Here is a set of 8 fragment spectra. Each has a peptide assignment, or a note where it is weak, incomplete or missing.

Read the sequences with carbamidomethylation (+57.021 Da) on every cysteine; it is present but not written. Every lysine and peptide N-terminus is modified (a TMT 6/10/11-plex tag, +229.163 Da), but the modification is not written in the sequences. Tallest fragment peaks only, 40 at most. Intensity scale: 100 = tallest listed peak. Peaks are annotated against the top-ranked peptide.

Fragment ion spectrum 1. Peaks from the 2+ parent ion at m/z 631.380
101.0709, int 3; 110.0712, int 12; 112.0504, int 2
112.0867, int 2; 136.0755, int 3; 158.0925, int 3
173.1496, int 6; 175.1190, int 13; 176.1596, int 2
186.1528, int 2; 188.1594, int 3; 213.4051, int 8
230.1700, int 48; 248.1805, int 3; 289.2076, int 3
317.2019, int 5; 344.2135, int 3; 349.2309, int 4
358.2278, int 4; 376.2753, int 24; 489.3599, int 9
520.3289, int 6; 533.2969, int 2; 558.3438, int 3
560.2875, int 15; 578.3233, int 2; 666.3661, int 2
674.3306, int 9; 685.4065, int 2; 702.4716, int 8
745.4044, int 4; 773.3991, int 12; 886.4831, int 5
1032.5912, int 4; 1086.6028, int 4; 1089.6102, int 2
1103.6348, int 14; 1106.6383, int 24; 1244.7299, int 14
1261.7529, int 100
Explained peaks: prec = 1261.7529, whole tag = 230.1700, y1 = 376.2753, b3 = 560.2875, b5 = 773.3991, b4 = 674.3306, y2 = 489.3599, y4 = 702.4716, b1 = 317.2019, b6 = 886.4831, a5 = 745.4044, imm(Q) = 101.0709, a1 = 289.2076
Leading candidate: SQDNVIK
Reliability: 98%
Could also be: none close
Modifications: only the fixed ones; Calculated mass: 1260.7443 Da

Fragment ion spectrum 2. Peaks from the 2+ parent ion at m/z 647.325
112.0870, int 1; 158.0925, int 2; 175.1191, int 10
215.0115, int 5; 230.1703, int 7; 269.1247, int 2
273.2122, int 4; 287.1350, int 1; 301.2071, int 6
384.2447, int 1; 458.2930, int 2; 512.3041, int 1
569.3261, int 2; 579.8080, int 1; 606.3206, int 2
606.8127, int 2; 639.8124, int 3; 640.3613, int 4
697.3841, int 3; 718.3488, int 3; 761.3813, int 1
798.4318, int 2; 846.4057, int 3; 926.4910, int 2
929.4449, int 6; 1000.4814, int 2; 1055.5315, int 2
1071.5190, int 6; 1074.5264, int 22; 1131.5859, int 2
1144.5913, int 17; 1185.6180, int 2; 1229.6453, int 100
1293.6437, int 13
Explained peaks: prec = 1293.6437, y1 = 175.1191, whole tag = 230.1703, y9-CH4SO = 929.4449, b1 = 301.2071, a1 = 273.2122, b5-CH4SO = 640.3613, y7 = 718.3488, b6-CH4SO = 697.3841, y8 = 846.4057, b9-CH4SO = 1055.5315, b4-CH4SO = 569.3261, b7-CH4SO = 798.4318, y1-NH3 = 158.0925, b8-CH4SO = 926.4910, y2-NH3 = 287.1350, imm(R-NH3) = 112.0870, b3-CH4SO = 512.3041, b2-CH4SO = 384.2447, b6 = 761.3813
Leading candidate: AM(ox)QGAGTQER
Reliability: 90%
Could also be: none close
Modifications: oxidation on M2; Calculated mass: 1292.6346 Da

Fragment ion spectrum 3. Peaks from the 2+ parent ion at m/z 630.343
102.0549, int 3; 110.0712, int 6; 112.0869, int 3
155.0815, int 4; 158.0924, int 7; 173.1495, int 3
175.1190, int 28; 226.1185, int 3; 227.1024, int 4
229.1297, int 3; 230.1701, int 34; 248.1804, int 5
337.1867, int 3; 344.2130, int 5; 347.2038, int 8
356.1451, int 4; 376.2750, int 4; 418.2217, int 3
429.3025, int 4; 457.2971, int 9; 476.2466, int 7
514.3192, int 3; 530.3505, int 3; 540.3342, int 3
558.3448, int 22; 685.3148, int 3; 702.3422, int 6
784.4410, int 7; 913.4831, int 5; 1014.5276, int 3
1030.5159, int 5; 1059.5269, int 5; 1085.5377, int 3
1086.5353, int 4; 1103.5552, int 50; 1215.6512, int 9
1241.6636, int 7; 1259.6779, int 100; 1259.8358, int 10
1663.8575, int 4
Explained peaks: prec = 1259.6779, whole tag = 230.1701, y1 = 175.1190, b4 = 558.3448, b3 = 457.2971, y3 = 347.2038, y1-NH3 = 158.0924, b6 = 784.4410, y4 = 476.2466, y6 = 702.3422, b7 = 913.4831, b2 = 344.2130, int. PEE = 356.1451, a3 = 429.3025, a4 = 530.3505, b4-H2O = 540.3342, imm(R-NH3) = 112.0869, y6-NH3 = 685.3148, imm(E) = 102.0549, y2-NH3 = 229.1297, b8 = 1014.5276
Leading candidate: GGLTPEETAR
Reliability: 99%
Could also be: none close
Modifications: only the fixed ones; Calculated mass: 1258.6720 Da

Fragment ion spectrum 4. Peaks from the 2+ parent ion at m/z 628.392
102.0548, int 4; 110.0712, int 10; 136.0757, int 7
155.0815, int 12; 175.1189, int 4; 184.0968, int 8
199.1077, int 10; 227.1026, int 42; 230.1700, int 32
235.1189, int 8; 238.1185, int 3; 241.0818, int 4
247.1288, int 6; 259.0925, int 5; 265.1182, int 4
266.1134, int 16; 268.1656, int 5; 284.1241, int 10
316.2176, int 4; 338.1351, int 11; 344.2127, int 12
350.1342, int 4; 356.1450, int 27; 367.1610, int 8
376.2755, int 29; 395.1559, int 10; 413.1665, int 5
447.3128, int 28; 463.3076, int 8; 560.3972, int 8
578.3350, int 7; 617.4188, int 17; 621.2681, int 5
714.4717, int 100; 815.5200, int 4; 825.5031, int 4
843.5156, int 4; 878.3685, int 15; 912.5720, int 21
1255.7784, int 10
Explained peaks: whole tag = 230.1700, y1 = 376.2755, y6 = 912.5720, b1 = 344.2127, prec = 1255.7784, a1 = 316.2176, y5 = 815.5200
Leading candidate: NPPIQTK
Reliability: 90%
Could also be: none close
Modifications: only the fixed ones; Calculated mass: 1254.7702 Da

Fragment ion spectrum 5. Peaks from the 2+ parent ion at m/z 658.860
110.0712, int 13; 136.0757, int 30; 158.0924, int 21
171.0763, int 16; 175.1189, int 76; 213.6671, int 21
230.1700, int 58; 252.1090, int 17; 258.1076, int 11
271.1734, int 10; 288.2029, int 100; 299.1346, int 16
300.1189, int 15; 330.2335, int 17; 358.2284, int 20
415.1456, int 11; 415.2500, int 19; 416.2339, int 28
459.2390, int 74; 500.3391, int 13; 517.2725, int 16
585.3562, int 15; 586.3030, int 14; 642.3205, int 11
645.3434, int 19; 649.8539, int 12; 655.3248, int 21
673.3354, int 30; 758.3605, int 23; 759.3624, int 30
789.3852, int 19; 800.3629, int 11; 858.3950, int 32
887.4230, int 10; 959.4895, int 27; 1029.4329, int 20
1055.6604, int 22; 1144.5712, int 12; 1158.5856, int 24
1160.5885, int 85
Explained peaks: y1 = 175.1189, whole tag = 230.1700, y11 = 959.4895, y1-NH3 = 158.0924, b1 = 358.2284, y9 = 789.3852, b2 = 415.2500, a1 = 330.2335, int. GPSG = 299.1346, b4 = 585.3562, a3 = 500.3391, prec-H2O++ = 649.8539
Leading candidate: QGLGPSGTSGAR
Reliability: 90%
Could also be: none close
Modifications: only the fixed ones; Calculated mass: 1315.7047 Da

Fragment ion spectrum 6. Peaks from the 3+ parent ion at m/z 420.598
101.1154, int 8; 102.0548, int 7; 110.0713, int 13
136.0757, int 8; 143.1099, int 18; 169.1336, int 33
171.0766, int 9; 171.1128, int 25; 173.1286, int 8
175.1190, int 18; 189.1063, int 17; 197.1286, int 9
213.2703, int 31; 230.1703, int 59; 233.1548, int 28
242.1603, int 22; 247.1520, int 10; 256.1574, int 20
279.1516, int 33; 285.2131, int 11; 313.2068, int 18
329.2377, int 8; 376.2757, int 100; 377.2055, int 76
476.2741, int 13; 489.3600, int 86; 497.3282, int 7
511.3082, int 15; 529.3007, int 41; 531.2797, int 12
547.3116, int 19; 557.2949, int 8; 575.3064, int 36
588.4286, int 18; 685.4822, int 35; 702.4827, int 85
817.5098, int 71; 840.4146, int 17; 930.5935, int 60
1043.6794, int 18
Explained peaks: y1 = 376.2757, y2 = 489.3600, b1 = 377.2055, whole tag = 230.1703, b3 = 575.3064, y4 = 685.4822, a3 = 547.3116, y3 = 588.4286, b3-CH4SO = 511.3082, b3-H2O = 557.2949
Leading candidate: M(ox)PTPVIK
Reliability: 99%
Could also be: none close
Modifications: oxidation on M1; Calculated mass: 1258.7725 Da

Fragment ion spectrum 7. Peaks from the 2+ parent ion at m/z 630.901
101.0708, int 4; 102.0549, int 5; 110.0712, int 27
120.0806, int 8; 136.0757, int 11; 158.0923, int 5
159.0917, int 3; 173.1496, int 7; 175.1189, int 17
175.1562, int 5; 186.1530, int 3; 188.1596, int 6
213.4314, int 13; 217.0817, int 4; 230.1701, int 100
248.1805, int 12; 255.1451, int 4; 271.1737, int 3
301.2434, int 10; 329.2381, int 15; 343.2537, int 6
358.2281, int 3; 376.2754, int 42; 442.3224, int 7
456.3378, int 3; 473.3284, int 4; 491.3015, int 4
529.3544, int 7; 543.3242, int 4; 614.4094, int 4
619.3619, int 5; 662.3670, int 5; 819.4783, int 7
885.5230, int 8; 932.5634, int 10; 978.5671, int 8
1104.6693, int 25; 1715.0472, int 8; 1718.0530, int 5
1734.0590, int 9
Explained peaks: whole tag = 230.1701, y1 = 376.2754, b1 = 329.2381, a1 = 301.2434, y6 = 932.5634, b6 = 885.5230, y5 = 819.4783, b3 = 529.3544, b2 = 442.3224, y3 = 619.3619, y2 = 491.3015, imm(Q) = 101.0708
Leading candidate: VLSLQDK
Reliability: 99%
Could also be: none close
Modifications: only the fixed ones; Calculated mass: 1259.7855 Da

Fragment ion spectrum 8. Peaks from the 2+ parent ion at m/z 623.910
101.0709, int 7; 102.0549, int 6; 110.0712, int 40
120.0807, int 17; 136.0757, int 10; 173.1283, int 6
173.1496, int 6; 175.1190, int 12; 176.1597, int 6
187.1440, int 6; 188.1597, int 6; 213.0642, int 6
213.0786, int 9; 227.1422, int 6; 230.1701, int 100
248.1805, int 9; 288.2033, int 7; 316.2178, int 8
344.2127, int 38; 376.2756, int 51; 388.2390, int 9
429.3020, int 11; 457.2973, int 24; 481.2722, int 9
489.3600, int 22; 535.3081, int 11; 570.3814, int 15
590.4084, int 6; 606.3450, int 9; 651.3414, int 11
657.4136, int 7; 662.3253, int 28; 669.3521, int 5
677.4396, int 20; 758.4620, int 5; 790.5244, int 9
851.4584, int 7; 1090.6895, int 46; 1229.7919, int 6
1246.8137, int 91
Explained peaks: whole tag = 230.1701, prec = 1246.8137, y1 = 376.2756, b1 = 344.2127, b2 = 457.2973, y2 = 489.3600, y4 = 677.4396, b3 = 570.3814, a2 = 429.3020, y5 = 790.5244, a1 = 316.2178, b4 = 657.4136, y3 = 590.4084, b5 = 758.4620
Leading candidate: NLLSTLK
Reliability: 40%
Could also be: NLISTLK - 40%; NIISTLK - 20%
These differ only by I and L, which have the same mass.

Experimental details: The sample was prepared from Homo sapiens. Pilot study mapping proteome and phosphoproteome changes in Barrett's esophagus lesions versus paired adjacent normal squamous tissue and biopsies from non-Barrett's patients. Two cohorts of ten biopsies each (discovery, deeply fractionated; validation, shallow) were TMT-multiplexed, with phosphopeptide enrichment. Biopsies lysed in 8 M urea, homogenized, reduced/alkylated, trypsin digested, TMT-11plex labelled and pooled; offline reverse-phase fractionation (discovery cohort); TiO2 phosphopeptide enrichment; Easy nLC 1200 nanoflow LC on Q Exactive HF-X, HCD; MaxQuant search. The digestion used trypsin. Acquisition was done on Q Exactive HF-X. The software merged each recognised isotope cluster into one peak at charge 1.